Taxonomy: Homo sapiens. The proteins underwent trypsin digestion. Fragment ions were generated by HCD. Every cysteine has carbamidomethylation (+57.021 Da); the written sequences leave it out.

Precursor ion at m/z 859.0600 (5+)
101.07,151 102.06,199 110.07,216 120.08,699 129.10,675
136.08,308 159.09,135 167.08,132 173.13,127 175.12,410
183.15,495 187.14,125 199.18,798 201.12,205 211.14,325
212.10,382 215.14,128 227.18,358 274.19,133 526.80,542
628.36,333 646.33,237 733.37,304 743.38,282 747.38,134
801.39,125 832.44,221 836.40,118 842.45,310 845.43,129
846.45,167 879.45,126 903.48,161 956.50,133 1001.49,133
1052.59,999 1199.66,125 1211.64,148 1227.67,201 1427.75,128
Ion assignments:
y1 +R: 175.12
y5: 628.36
y6 +D: 743.38
y7 +V: 842.45
y9 +PL: 1052.59
y9++: 526.80
b2 +LL: 227.18
b11: 1227.67
a2: 199.18
a11: 1199.66
int IS-CO: 173.13
int LP-CO: 183.15
int IS: 201.12
int LP: 211.14
int PN: 212.10
imm. E: 102.06
imm. H: 110.07
imm. F: 120.08
ID: LLEGEESRISLPLPNFSSLNLRETNLDSLPLVDTHSKR as its M+1 isotope (very weak); else LLEGEESRISLPLPN(+0.98)FSSLNLRETNLDSLPLVDTHSKR (very weak); else LLEGEESRISLPLPNFSSLN(+0.98)LRETNLDSLPLVDTHSKR (very weak); else LLEGEESRISLPLPNFSSLNLRETN(+0.98)LDSLPLVDTHSKR (very weak)
Measured neutral mass: 4290.264 Da (M+1 peak)